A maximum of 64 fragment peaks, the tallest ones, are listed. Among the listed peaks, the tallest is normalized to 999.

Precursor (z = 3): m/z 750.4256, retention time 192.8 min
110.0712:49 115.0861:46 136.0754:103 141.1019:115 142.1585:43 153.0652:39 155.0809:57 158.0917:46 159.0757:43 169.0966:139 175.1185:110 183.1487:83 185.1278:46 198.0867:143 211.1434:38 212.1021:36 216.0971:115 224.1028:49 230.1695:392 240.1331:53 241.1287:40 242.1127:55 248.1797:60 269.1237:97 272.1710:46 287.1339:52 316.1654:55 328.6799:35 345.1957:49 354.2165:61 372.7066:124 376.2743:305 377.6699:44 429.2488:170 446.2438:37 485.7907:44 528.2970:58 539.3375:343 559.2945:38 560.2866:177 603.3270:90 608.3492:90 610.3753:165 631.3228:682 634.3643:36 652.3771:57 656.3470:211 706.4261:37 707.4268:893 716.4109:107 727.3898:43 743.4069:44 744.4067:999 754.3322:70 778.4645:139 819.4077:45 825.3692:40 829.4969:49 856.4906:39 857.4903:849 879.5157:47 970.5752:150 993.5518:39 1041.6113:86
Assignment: [TMT6plex]-DTNALLLAGSANTAPAYK[TMT6plex] (confidence 0.99)
PTMs: a TMT 6/10/11-plex tag on the N-terminus and a TMT 6/10/11-plex tag on K18; Formula: C94[13C]8H167N23[15N]2O31; Precursor mass error: +3.6 ppm; Cleavages seen: 15 of 17; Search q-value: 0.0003; Precursor neutral mass: 2248.255 Da; Order not fixed by the main ion series: G9-A11
Explained peaks:
mz,ion
744.4067,b5+
707.4268,y4+
857.4903,b6+
631.3228,b4+
230.1695,cleaved tag
539.3375,y2+
376.2743,y1+
560.2866,b3+
610.3753,y3+
970.5752,b7+
198.0867,int(TN-H2O)
778.4645,y5+
169.0966,int(AP)
216.0971,int(TN)
141.1019,int(AP-CO)
716.4109,a5+
136.0754,Y immonium
269.1237,int(TNA-H2O)
603.3270,a4+
1041.6113,b8+
354.2165,y4++
240.1331,int(APA)
287.1339,int(TNA)
829.4969,a6+
345.1957,b1+
879.5157,y6+
185.1278,int(AL)
159.0757,int(SA)
993.5518,y7+
446.2438,b2+

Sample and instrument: The sample originates from Chlamydomonas reinhardtii. Recorded for this sample: method: TMT 6-plex, Q Exactive Plus. Digestion of the proteins employed trypsin. Fragmentation technique: HCD.